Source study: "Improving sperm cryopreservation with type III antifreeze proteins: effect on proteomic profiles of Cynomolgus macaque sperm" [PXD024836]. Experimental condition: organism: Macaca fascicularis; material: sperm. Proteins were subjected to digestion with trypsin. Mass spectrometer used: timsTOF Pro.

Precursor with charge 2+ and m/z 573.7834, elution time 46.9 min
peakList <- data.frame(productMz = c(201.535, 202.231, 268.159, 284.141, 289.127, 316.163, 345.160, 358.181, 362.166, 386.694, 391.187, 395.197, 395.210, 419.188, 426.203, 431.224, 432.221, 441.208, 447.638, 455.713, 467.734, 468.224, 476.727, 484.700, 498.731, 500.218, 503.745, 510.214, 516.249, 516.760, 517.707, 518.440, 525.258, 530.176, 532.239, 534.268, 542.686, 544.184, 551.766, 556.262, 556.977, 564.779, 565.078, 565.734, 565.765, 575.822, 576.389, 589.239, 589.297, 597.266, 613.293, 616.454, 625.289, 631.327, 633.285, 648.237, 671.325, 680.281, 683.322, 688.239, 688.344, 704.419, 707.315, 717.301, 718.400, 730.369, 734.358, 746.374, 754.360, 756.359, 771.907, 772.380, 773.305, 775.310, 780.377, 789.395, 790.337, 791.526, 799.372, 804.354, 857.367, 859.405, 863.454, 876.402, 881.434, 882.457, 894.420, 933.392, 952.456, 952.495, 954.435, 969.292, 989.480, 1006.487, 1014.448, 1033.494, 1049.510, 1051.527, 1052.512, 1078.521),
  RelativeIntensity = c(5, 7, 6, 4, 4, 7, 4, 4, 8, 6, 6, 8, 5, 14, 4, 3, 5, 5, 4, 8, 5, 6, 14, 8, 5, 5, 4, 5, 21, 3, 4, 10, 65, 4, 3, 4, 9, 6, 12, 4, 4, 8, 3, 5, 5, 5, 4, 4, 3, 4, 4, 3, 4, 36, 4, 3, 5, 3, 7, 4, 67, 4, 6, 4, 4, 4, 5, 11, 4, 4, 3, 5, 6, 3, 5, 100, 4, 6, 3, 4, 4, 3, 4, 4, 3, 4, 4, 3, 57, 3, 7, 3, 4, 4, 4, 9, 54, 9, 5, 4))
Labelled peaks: [(631.33, "y5"), (316.16, "y5++"), (688.34, "y6 +G"), (789.40, "y7 +T"), (395.20, "y7++"), (952.46, "y8 +Y"), (476.73, "y8++"), (1049.51, "y9 +P"), (525.26, "y9++"), (613.29, "b6"), (671.33, "y6-NH3"), (772.38, "y7-NH3"), (386.69, "y7-NH3++"), (467.73, "y8-H2O++"), (468.22, "y8-NH3++"), (441.21, "b4-H2O"), (954.44, "b9-H2O"), (564.78, "p-H2O++"), (362.17, "internal PYT"), (419.19, "internal PYTG")]
Best hit: PPYTGPC[+57.0215]KAR [99%]
Modifications: carbamidomethylation on C7
Mass error: -11.3 ppm
Share of listed intensity explained: 55%
Bonds covered: 6 of 9
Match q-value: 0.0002
Neutral mass: 1145.552 Da
Stretches of unproven order: C7-R10